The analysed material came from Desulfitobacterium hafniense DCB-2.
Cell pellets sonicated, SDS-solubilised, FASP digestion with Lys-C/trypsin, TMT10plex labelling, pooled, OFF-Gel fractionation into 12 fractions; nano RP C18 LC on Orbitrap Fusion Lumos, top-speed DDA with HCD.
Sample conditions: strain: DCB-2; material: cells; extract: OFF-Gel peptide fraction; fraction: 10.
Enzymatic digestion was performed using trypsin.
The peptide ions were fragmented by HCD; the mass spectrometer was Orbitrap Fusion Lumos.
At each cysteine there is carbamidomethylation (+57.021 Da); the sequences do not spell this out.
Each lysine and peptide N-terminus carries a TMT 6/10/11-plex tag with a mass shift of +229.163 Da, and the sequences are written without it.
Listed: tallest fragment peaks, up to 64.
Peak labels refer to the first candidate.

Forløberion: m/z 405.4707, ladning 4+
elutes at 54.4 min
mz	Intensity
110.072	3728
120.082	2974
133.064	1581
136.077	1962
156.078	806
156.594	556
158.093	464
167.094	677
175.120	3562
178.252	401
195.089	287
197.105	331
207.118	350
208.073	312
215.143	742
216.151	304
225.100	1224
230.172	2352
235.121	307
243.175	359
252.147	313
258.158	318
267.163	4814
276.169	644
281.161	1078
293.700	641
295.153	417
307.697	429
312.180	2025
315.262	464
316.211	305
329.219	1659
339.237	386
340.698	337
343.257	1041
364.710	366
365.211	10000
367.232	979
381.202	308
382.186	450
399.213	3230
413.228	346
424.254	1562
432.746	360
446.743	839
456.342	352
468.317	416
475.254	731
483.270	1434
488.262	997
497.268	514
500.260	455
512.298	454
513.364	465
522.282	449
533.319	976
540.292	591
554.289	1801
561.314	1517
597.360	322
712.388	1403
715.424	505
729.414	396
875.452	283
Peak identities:
y1: 175.120
y2: 312.180
y2 2+: 156.594
y3: 399.213
y4: 512.298
b2 2+: 243.175
b3 2+: 307.697
b4: 729.414
b4 2+: 365.211
b5 2+: 446.743
b6 2+: 497.268
b7 2+: 554.289
y1-NH3: 158.093
y2-NH3: 295.153
y3-H2O: 381.202
y3-NH3: 382.186
b2-NH3: 468.317
b3-NH3: 597.360
b4-NH3: 712.388
b5-NH3: 875.452
b6-H2O 2+: 488.262
precursor 3+: 540.292
internal SH-CO: 197.105
internal SH: 225.100
immonium H: 110.072
immonium Y: 136.077
tag ion: 230.172
Proposed peptide: VREDYTNLSHR
Estimated probability: 99%
Other possibilities: none found
Mass error: +6.8 ppm; Share of listed intensity explained: 56%; Backbone bonds with an ion: 9 of 10; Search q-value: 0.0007; From protein: Uncharacterized protein (Dhaf_1215, B8G157); Protein positions: 74-84; Organism: Desulfitobacterium hafniense; Order not shown by the fragments: V1-R2